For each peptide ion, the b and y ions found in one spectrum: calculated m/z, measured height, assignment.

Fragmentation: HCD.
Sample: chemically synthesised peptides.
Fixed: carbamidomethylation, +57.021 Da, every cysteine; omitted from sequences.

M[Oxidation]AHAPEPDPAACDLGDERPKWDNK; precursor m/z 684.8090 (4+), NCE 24
147.113,6(y_1) 261.156,12(y_2)
356.139,3(b_3) 375.666,5(b_7^2)
427.176,11(b_4) 433.179,18(b_8^2)
481.705,19(b_9^2) 517.224,10(b_10^2)
536.780,10(y_8^2) 568.598,5(y_14^3)
594.294,7(y_9^2) 622.805,6(y_10^2)
624.628,100(y_16^3) 632.758,4(b_12^2)
679.347,48(y_11^2) 695.322,15(y_18^3)
736.860,12(y_12^2) 770.687,4(y_20^3)
816.875,27(y_13^2) 852.394,43(y_14^2)
865.351,43(b_8) 887.912,15(y_15^2)
936.439,45(y_16^2)

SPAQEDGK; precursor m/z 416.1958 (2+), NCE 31
147.113,20(y_1) 185.092,37(b_2)
204.134,61(y_2) 256.129,11(b_3)
319.161,17(y_3) 372.680,100(y_7^2)
384.188,4(b_4) 448.204,18(y_4)
576.262,22(y_5) 628.257,6(b_6)
647.299,94(y_6) 744.352,16(y_7)

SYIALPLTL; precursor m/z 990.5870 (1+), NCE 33
233.150,27(y_2) 251.103,49(b_2)
346.234,5(y_3) 364.187,100(b_3)
435.224,56(b_4) 443.286,71(y_4)
548.308,10(b_5) 556.370,10(y_5)

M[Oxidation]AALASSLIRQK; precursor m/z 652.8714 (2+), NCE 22
147.113,13(y_1) 219.080,67(b_2)
275.171,16(y_2) 290.117,95(b_3)
403.201,63(b_4) 431.272,44(y_3)
474.238,39(b_5) 508.317,6(y_9^2)
515.789,5(b_10^2) 543.835,43(y_10^2)
544.357,36(y_4) 561.270,10(b_6)
579.819,13(b_11^2) 648.302,9(b_7)
657.441,16(y_5) 744.473,29(y_6)
761.386,6(b_8) 831.505,93(y_7)
874.470,11(b_9) 902.542,100(y_8)
1015.626,72(y_9) 1030.571,15(b_10)
1086.663,29(y_10) 1158.630,10(b_11)

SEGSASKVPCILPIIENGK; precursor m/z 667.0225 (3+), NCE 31
147.113,4(y_1) 204.134,3(y_2)
217.082,30(b_2) 274.103,6(b_3)
318.177,9(y_3) 361.135,2(b_4)
385.724,32(y_7^2) 422.214,1(b_9^2)
432.173,2(b_5) 442.266,5(y_8^2)
447.220,10(y_4) 502.229,12(b_10^2)
558.771,10(b_11^2) 560.304,19(y_5)
615.313,3(b_12^2) 627.350,11(y_11^2)
647.299,3(b_7) 673.388,9(y_6)
746.368,17(b_8) 770.441,100(y_7)
819.966,1(y_15^2) 841.445,2(b_16^2)
883.525,12(y_8) 891.993,13(y_17^2)
996.609,3(y_9) 1003.451,14(b_10)
1116.535,13(b_11) 1229.620,4(b_12)
1253.692,19(y_11) 1352.761,2(y_12)

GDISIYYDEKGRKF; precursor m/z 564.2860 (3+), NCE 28
166.086,1(y_1) 173.056,7(b_2)
254.156,1(y_4^2) 286.140,7(b_3)
294.181,1(y_2) 318.203,1(y_5^2)
373.172,6(b_4) 382.724,3(y_6^2)
440.238,3(y_7^2) 450.282,1(y_3)
486.256,1(b_5) 521.769,9(y_8^2)
603.301,40(y_9^2) 635.399,2(y_5)
649.319,1(b_6) 659.843,32(y_10^2)
703.359,100(y_11^2) 759.901,14(y_12^2)
764.441,2(y_6) 817.415,1(y_13^2)
879.468,2(y_7) 1042.532,2(y_8)
1205.595,1(y_9)

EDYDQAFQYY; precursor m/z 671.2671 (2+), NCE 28
182.081,100(y_1) 345.145,76(y_2)
473.203,12(y_3) 523.167,7(b_4)
651.226,12(b_5) 722.263,45(b_6)
869.331,14(b_7) 997.390,16(b_8)

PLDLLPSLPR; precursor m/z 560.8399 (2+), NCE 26
175.119,8(y_1) 211.144,23(b_2)
272.172,6(y_2) 326.171,33(b_3)
385.256,3(y_3) 439.255,33(b_4)
552.339,32(b_5) 569.341,100(y_5)
682.425,20(y_6) 736.424,4(b_7)
795.509,6(y_7) 910.536,33(y_8)
1023.620,6(y_9)

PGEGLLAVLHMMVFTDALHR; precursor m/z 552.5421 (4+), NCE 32
155.081,27(b_2) 156.593,10(y_2^2)
175.119,22(y_1) 213.135,9(y_3^2)
248.653,22(y_4^2) 284.124,19(b_3)
306.167,15(y_5^2) 312.178,44(y_2)
341.146,13(b_4) 356.690,24(y_6^2)
425.262,45(y_3) 430.225,21(y_7^2)
454.230,16(b_5) 494.285,35(b_10^2)
496.299,64(y_4) 559.805,71(b_11^2)
567.314,19(b_6) 610.799,20(y_10^2)
611.326,100(y_5) 625.325,71(b_12^2)
638.351,22(b_7) 674.859,84(b_13^2)
679.329,84(y_11^2) 712.374,66(y_6)
735.871,22(y_12^2) 737.419,35(b_8)
748.394,22(b_14^2) 820.924,32(y_14^2)
850.503,13(b_9) 856.431,24(b_16^2)
859.442,33(y_7) 877.466,24(y_15^2)
958.510,13(y_8) 962.518,12(y_17^2)
1220.591,11(y_10)

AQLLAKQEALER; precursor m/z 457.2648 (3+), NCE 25
175.119,2(y_1) 200.103,31(b_2)
209.126,1(y_3^2) 244.645,1(y_4^2)
304.162,2(y_2) 313.187,7(b_3)
373.196,1(y_6^2) 377.235,1(b_7^2)
417.246,4(y_3) 426.271,1(b_4)
437.243,9(y_7^2) 441.756,1(b_8^2)
472.762,20(y_8^2) 477.274,1(b_9^2)
488.283,6(y_4) 497.308,1(b_5)
529.304,35(y_9^2) 585.846,100(y_10^2)
617.325,7(y_5) 625.403,1(b_6)
649.875,2(y_11^2) 745.384,11(y_6)
753.462,1(b_7) 873.479,3(y_7)
882.504,1(b_8) 944.516,5(y_8)
953.541,1(b_9) 1057.600,1(y_9)